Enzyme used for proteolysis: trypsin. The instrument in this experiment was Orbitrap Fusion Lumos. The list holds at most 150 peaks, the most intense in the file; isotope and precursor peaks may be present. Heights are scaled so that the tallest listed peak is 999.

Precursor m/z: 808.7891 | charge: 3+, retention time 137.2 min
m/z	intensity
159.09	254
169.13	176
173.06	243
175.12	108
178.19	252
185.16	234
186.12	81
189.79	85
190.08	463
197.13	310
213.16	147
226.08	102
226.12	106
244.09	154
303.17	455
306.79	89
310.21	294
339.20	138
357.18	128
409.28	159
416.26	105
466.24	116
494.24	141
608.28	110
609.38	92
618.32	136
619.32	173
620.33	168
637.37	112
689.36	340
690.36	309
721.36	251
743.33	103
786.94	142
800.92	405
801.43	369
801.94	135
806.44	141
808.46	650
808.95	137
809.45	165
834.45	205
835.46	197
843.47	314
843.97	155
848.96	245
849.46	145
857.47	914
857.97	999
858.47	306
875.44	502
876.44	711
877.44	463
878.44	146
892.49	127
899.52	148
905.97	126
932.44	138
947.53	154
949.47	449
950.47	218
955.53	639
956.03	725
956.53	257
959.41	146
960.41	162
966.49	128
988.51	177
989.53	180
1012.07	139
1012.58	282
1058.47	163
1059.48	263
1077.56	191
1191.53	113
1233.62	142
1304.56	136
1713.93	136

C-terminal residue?
Asparagine (N)

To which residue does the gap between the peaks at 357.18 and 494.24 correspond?
Peak-to-peak difference 137.06; matches histidine (H), residue mass 137.06.

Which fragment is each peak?
ion	m/z
y_2	190.08
y_3	303.17
b_2	244.09
b_3	357.18
b_4	494.24
b_5	608.28
b_6	721.36
b_7	834.45
b_8	949.47
b_9	1077.56
b_14^2+	800.92
b_15	1713.93
b_15^2+	857.47
b_17^2+	955.53
b_18^2+	1012.07
y_2-NH3	173.06
b_2-H2O	226.08
b_8-H2O^2+	466.24
internal PV-CO	169.13
internal VL-CO	185.16
internal PV	197.13
internal VL	213.16
internal PQ	226.12
internal IPV	310.21
internal PQL	339.20
internal PVLV	409.28
b_14^2+ 13C	801.43
b_14^2+ 13C2	801.94
b_7 13C	835.46
b_15^2+ 13C	857.97
b_15^2+ 13C2	858.47
b_8 13C	950.47
b_17^2+ 13C	956.03
b_17^2+ 13C2	956.53
b_18^2+ 13C	1012.58

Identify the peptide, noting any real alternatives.
NELHNLLDKPQLQGIPVLVLGN
Assignment confidence: near certain, 99%

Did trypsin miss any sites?
Missed sites: 0.

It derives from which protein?
ADP-ribosylation factor-like protein 8A (ARL8A, Q96BM9), residues 109 to 130; number of other genes with the same peptide: 1.

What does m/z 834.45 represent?
m/z 834.45 is assigned as b_7, that is, the first 7 residues (NELHNLL), charge 1+.